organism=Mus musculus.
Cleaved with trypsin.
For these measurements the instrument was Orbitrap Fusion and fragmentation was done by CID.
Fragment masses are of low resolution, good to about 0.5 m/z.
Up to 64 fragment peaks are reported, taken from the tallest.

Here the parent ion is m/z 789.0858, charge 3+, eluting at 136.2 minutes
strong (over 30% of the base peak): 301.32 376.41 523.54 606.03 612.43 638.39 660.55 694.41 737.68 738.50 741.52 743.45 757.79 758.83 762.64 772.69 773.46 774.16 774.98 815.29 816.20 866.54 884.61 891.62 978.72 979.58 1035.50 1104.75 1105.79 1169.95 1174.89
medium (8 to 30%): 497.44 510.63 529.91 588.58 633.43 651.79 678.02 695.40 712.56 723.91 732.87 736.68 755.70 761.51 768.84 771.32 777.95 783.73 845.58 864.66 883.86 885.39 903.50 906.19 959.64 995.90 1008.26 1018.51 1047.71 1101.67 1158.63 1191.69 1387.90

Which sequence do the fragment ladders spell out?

The precursor has m/z 789.0858 and charge 3+, which gives a neutral mass of 2364.236 Da.

Take water plus a proton (19.018) as the start and read the y series from the C-terminus:
y1 376.41: +357.39 = K(+229.16)
y2 523.54: +147.13 = F
y3 638.39: +114.85 = D
y4 737.68: +99.29 = V
y5 884.61: +146.93 = F
y6 1047.71: +163.10 = Y
y7 1104.75: +57.04 = G
y8 1191.69: +86.94 = S
y10 1387.90: +196.21 = a gap that may be P + V (this step gives no order)
How far from the last y ion to MH+? 977.34 = unidentified residues

b ladder as read from the N-terminus, with a proton (1.007) as the base:
b1 301.32: +300.31 = A with the terminal +229.16
b3 497.44: +196.12 = a gap that may be P + V (this step gives no order)
b4 660.55: +163.11 = Y
b? 891.62: +231.07 = a gap that may be A + C(+57.02) (this step gives no order)
b? 978.72: +87.10 = S

Together the steps give [TMT6plex]-A[196.12]Y[231.07]S[196.21]SGYFVDFK[TMT6plex], with each open stretch written as its mass.

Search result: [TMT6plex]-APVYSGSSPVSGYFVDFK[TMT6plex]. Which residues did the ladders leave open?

Gap 196.12 -> PV (196.121)
Gap 231.07 -> SGS (231.086)
Gap 196.21 -> PV (196.121)
Total: 2364.241 Da calculated, 2364.236 Da from the precursor.

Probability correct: 99%
Explained peaks:
301.32	b1
376.41	y1
497.44	b3
523.54	y2
638.39	y3
660.55	b4
694.41	y10^2
737.68	y4
738.50	y4 isotope
741.52	b13^2
815.29	b14^2
864.66	b15^2
884.61	y5
891.62	b7
978.72	b8
979.58	b8 isotope
995.90	b17^2
1047.71	y6
1104.75	y7
1105.79	y7 isotope
1191.69	y8
1387.90	y10